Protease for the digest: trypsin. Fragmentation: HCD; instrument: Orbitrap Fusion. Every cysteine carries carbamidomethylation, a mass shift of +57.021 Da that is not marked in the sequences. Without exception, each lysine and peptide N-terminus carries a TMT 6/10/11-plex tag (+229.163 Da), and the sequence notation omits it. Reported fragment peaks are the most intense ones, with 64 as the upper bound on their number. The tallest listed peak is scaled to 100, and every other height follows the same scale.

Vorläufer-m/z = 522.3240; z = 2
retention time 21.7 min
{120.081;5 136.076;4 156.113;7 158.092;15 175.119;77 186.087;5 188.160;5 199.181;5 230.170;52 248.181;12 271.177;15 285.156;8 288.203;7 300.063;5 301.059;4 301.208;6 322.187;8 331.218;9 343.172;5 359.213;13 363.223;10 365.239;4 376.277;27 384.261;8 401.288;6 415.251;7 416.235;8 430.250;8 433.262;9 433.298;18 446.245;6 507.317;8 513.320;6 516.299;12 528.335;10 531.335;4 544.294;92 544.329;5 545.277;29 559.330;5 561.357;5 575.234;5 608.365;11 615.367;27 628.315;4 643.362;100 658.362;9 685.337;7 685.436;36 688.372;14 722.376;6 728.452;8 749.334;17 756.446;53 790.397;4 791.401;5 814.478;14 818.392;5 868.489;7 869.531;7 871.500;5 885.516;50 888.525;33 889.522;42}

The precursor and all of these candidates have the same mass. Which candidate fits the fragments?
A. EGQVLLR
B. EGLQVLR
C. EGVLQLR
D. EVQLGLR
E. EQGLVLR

Answer: A, EGQVLLR. Tally of matched b and y ions: 10 for A, 7 for B, 7 for C, 6 for D and 7 for E.

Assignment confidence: confident, 99%
Matched peaks: y1-NH3 (158.092), y1 (175.119), internal-GQ (186.087), intact tag (230.170), y2-NH3 (271.177), internal-GQV (285.156), y2 (288.203), a1 (331.218), b1 (359.213), y3-NH3 (384.261), y3 (401.288), b2 (416.235), prec-H2O++ (513.320), a3 (516.299), b3 (544.294), a4 (615.367), b4 (643.362), y6 (685.436), a5 (728.452), b5 (756.446), b6 (869.531)
Likely also present: AEDLCHTMK (3+, m/z 521.61): y1 (376.277), b2 (430.250), y2 (507.317), b3 (545.277), y3 (608.365), b4 (658.362), b5 (818.392)